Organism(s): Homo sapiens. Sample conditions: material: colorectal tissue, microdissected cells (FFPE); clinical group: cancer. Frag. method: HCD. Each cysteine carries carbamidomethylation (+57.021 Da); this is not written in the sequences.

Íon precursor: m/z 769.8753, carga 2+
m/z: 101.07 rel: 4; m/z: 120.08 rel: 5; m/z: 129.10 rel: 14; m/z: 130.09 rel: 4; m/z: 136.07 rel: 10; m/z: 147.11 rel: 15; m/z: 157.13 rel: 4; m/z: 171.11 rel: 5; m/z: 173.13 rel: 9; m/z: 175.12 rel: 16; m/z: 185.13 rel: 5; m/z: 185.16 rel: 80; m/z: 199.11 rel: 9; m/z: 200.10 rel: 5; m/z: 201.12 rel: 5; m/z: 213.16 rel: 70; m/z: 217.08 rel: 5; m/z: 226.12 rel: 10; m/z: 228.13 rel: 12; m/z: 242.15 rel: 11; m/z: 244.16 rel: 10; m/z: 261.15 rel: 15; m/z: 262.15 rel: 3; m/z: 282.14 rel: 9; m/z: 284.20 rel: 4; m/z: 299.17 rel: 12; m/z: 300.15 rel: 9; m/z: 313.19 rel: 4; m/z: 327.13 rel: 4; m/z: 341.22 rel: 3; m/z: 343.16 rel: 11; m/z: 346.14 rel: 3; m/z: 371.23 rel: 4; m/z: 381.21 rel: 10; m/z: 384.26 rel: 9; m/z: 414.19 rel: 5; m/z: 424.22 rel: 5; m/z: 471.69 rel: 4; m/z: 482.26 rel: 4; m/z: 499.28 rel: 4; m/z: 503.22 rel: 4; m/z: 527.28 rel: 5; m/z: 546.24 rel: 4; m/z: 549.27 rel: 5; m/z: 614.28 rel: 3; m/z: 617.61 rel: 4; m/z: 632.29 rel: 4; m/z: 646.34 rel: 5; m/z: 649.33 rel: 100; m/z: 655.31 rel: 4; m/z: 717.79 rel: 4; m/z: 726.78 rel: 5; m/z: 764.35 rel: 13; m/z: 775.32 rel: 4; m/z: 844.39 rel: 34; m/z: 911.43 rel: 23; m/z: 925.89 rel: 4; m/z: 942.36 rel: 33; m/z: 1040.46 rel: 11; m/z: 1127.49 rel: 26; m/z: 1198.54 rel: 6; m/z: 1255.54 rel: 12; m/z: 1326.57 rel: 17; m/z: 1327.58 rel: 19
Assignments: y(1) = 147.11, y(2) = 261.15, y(3) = 424.22, y(5) = 649.33, y(6) = 764.35, y(7) = 911.43, y(8) = 1040.46, y(9) = 1127.49, y(10) = 1198.54, y(11) = 1255.54, y(12) = 1326.57, b(2) = 213.16, b(3) = 284.20, b(4) = 341.22, b(6) = 499.28, y(1)-18 = 129.10, y(1)-17 = 130.09, y(5)-17 = 632.29, a(2) = 185.16, LA-28 internal = 157.13, LA internal = 185.13, AGA internal = 200.10, SE internal = 217.08, PQ internal = 226.12, LAG internal = 242.15, LAGA internal = 313.19, PQYN internal = 503.22, immonium Q = 101.07, immonium F = 120.08, immonium Y = 136.07, y(12) isotope = 1327.58
Top hit: VLAGASEFDPQYNK (prob. 99%)
PTMs: none; Chemical formula: C69H103N17O23; Precursor mass error: -3.4 ppm; Protein's organism: Homo sapiens; Residues the ladder does not order: V1-L2, P10-Q11